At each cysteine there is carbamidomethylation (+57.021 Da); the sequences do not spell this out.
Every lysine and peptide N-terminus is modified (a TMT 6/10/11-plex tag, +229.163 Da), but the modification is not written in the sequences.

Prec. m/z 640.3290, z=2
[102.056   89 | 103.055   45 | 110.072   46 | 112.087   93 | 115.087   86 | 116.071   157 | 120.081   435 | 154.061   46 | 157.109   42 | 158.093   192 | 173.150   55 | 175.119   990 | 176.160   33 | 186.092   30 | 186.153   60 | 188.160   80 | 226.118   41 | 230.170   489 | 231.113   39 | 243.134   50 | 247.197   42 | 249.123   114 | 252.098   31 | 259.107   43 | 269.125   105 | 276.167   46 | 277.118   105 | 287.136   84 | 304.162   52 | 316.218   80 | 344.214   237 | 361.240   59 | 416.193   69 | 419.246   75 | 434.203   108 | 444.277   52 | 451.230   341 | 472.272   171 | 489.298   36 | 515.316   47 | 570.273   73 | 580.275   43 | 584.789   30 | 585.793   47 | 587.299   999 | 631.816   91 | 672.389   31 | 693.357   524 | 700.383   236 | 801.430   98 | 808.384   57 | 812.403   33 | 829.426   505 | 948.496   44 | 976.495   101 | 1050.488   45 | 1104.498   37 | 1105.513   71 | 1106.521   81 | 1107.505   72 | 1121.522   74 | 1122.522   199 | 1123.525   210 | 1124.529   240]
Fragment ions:
y1 +R	175.119
y2 +E	304.162
y3 +F	451.230
y4 +E	580.275
y5 +L	693.357
y6 +D	808.384
b1 +N	344.214
b2 +Q	472.272
b3 +D	587.299
b4 +L	700.383
b5 +E	829.426
b6 +F	976.495
y1-H2O	157.109
y1-NH3	158.093
y2-NH3	287.136
y3-NH3	434.203
b3-NH3	570.273
b5-NH3	812.403
a1	316.218
a2	444.277
a4	672.389
a5	801.430
a6	948.496
prec-NH3^2	631.816
int LE	243.134
int EF-CO	249.123
int EF-H2O	259.107
int EF	277.118
immonium E	102.056
immonium R-NH3	112.087
immonium F	120.081
tag ion	230.170
Candidates:
1. NQDLEFER - 99%
Elemental formula: C52[13C]4H87N14[15N]O19
Monoisotopic mass: 1278.6407 Da
Precursor mass error: +2.1 ppm
Explained intensity: 74%
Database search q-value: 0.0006
Protein: Cytoplasmic aconitate hydratase (Aco1, P28271)
Residues: 142-149
Observed mass: 1278.643 Da
Residues whose order the peaks leave open: none

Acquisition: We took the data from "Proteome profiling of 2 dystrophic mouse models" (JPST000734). The sample material stems from Mus musculus. Experimental condition: strain: C57BL/6 background; material: tibialis anterior muscle; health: mixed: healthy and Duchenne muscular dystrophy models; multiplexed genotypes: wild type, mdx, mdx52 (3 mice each); fraction: IEF fraction 27. The sample was digested using trypsin. Precursors were fragmented using HCD; instrument: Q Exactive.